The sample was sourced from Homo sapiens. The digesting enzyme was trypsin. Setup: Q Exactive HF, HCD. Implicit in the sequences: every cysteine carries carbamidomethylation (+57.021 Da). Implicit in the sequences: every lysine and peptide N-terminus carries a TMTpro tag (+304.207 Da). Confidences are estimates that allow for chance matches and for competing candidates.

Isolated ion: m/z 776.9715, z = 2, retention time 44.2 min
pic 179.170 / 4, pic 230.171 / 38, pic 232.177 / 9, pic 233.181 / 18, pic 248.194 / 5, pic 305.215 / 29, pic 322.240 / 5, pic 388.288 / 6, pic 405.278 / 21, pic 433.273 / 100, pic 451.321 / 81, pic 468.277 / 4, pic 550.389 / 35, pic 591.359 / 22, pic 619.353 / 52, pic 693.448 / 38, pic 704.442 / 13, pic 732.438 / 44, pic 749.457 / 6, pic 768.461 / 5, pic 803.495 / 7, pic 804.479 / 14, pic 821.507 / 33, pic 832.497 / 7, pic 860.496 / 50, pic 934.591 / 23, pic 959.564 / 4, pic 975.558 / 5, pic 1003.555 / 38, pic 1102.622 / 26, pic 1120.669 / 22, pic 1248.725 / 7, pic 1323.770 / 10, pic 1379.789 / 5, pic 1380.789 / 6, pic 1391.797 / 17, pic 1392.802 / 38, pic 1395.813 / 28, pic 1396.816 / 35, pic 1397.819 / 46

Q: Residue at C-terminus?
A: That is lysine (K).

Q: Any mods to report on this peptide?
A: Yes. Mods: methylation on E5.

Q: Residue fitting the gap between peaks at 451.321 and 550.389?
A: It works out to 99.068, which fits valine (V) (residue mass 99.068).

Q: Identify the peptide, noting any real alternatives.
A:
  QWLQE(+14.02)VK (90%)

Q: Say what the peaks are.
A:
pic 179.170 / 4 [?], pic 230.171 / 38 [?], pic 232.177 / 9 [?], pic 233.181 / 18 [?], pic 248.194 / 5 [?], pic 305.215 / 29 [whole tag], pic 322.240 / 5 [?], pic 388.288 / 6 [?], pic 405.278 / 21 [a1+], pic 433.273 / 100 [b1+], pic 451.321 / 81 [y1+], pic 468.277 / 4 [?], pic 550.389 / 35 [y2+], pic 591.359 / 22 [a2+], pic 619.353 / 52 [b2+], pic 693.448 / 38 [y3+], pic 704.442 / 13 [a3+], pic 732.438 / 44 [b3+], pic 749.457 / 6 [?], pic 768.461 / 5 [prec-NH3++], pic 803.495 / 7 [y4-H2O+], pic 804.479 / 14 [y4-NH3+], pic 821.507 / 33 [y4+], pic 832.497 / 7 [a4+], pic 860.496 / 50 [b4+], pic 934.591 / 23 [y5+], pic 959.564 / 4 [?], pic 975.558 / 5 [a5+], pic 1003.555 / 38 [b5+], pic 1102.622 / 26 [b6+], pic 1120.669 / 22 [y6+], pic 1248.725 / 7 [?], pic 1323.770 / 10 [?], pic 1379.789 / 5 [?], pic 1380.789 / 6 [?], pic 1391.797 / 17 [?], pic 1392.802 / 38 [?], pic 1395.813 / 28 [?], pic 1396.816 / 35 [?], pic 1397.819 / 46 [?]

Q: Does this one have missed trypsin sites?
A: Zero.

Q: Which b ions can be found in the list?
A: b1, b2, b3, b4, b5 and b6.